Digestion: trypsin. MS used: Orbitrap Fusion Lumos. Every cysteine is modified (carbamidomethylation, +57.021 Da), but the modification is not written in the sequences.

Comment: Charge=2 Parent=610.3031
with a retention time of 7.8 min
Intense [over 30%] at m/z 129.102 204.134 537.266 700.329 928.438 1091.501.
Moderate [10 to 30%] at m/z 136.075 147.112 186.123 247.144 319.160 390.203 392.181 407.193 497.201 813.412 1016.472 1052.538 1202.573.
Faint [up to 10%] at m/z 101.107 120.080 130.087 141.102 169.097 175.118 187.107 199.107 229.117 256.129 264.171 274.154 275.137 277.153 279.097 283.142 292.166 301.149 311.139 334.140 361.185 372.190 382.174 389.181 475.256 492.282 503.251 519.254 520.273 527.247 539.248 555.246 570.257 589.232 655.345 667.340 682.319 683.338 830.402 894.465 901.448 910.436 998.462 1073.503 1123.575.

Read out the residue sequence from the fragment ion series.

The 2+ precursor ion, m/z 610.3031, has neutral mass 1218.592 Da.

The y series goes from the C-terminus, and its starting value is water plus a proton (19.018):
y1 147.112: +128.094 = K
y2 204.134: +57.022 = G
y3 319.160: +115.026 = D
y5 537.266: +218.106 = a gap, perhaps A + F
y6 700.329: +163.063 = Y
y7 813.412: +113.083 = L/I
y8 928.438: +115.026 = D
y9 1091.501: +163.063 = Y
Whole peptide (MH+) minus the last y ion: 128.10 = K

The b series is read from the N-terminus and starts from a proton (1.007):
b2 292.166: +291.159 = a gap, perhaps K + Y
b3 407.193: +115.027 = D
b4 520.273: +113.080 = L/I
b5 683.338: +163.065 = Y
b6 830.402: +147.064 = F
b7 901.448: +71.046 = A
b8 1016.472: +115.024 = D
Remainder from the last b ion to MH+ minus water: 185.12 = a gap, perhaps G + K

Record: peptide KYDIYFADGK, matched; mass 1218.592 Da, calculated. The masses do not tell L from I, so that choice is not read from the ladders.

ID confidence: confident
Assigned peaks:
a1	101.107
immonium F	120.080
y1-H2O	129.102
y1-NH3	130.087
immonium Y	136.075
y1	147.112
y2-H2O	186.123
y2-NH3	187.107
y2	204.134
int DI	229.117
a2	264.171
b2-H2O	274.154
b2-NH3	275.137
int IY	277.153
int YD	279.097
int YF-CO	283.142
b2	292.166
y3-H2O	301.149
int YF	311.139
y3	319.160
int FAD	334.140
y4-H2O	372.190
int YFA	382.174
b3-H2O	389.181
int YDI	392.181
b3	407.193
a4	492.282
int YFAD	497.201
b4-NH3	503.251
y5-H2O	519.254
b4	520.273
y5	537.266
int DIYF	539.248
int YDIY	555.246
a5	655.345
y6-H2O	682.319
b5	683.338
y6	700.329
y7	813.412
b6	830.402
b7	901.448
y8-H2O	910.436
y8	928.438
b8-H2O	998.462
b8	1016.472
y9	1091.501